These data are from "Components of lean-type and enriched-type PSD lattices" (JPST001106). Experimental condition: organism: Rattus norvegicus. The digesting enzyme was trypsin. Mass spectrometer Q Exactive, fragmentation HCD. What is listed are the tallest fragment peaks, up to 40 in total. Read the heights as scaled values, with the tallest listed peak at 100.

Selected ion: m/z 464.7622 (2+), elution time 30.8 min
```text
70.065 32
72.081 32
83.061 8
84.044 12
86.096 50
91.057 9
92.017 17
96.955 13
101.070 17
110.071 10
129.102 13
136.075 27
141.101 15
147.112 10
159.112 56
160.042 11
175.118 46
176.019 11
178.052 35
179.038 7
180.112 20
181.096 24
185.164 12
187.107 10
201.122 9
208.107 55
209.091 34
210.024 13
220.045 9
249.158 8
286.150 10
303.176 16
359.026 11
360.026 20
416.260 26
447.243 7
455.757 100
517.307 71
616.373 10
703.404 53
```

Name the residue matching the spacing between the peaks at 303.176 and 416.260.
It works out to 113.084, which fits leucine or isoleucine (L/I) (residue mass 113.084).

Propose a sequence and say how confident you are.
QPSVTLQR - almost certain

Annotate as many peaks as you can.
70.065 [Imm-P] | 72.081 [Imm-V] | 84.044 [Imm-Q-NH3] | 86.096 [Imm-L/I] | 101.070 [a1] | 159.112 [int(SV-CO)] | 175.118 [y1] | 187.107 [int(SV)] | 201.122 [int(VT)] | 208.107 [b2-H2O] | 209.091 [b2-NH3] | 286.150 [y2-NH3] | 303.176 [y2] | 416.260 [y3] | 455.757 [prec-H2O^2] | 517.307 [y4] | 616.373 [y5] | 703.404 [y6]

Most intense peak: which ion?
The peak at m/z 455.757 belongs to prec-H2O^2, i.e. the whole peptide after loss of water.

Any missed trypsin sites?
Missed cleavages: none.